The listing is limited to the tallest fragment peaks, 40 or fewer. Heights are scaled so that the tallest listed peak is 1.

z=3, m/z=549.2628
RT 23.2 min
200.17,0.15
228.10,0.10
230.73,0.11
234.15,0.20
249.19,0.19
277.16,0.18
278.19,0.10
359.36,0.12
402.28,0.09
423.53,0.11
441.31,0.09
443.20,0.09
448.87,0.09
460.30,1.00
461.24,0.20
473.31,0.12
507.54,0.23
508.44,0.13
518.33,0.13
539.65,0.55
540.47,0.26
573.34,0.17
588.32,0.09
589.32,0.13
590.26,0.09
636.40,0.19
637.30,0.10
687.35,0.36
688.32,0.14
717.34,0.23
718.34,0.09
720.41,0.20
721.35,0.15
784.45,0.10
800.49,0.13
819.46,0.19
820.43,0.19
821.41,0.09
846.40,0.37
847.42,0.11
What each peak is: y2+ +SK = 234.15, y4+ +PE = 460.30, y4++ = 230.73, y5+ +I = 573.34, y6+ +N = 687.35, y7+ +I = 800.49, b4+ = 441.31, b5+ +M(ox) = 588.32, b6+ +E = 717.34, b7+ +E = 846.40, y4-NH3+ = 443.20, y4+ isotope = 461.24, y6+ isotope = 688.32, b6+ isotope = 718.34, b7+ isotope = 847.42
First choice: NPQTM(ox)EEINIPESK (confidence 0.99)
Modified residues: oxidation on M5; Matched intensity: 46%; Bond coverage: 8 of 13; Protein match: Histone family protein DNA-binding protein (Ccel_3085, B8I051); Residues: 62-75; Precursor neutral mass: 1644.767 Da; Residues whose order the peaks leave open: N1-T4, P11-E12, S13-K14

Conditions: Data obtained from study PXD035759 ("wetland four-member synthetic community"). Recorded for this sample: organism: Ruminiclostridium cellulolyticum + Desulfovibrio vulgaris + Methanospirillum hungatei + Methanosaeta concilii; strain: H10 + Hildenborough + JF-1 + GP6; material: cells (quad-culture cell pellet); medium: modified VM medium with 10 g/L cellulose. The enzyme used for digestion was trypsin. Instrument: LTQ Orbitrap Elite, HCD. Low-resolution MS/MS; allow 0.5 m/z on fragment masses.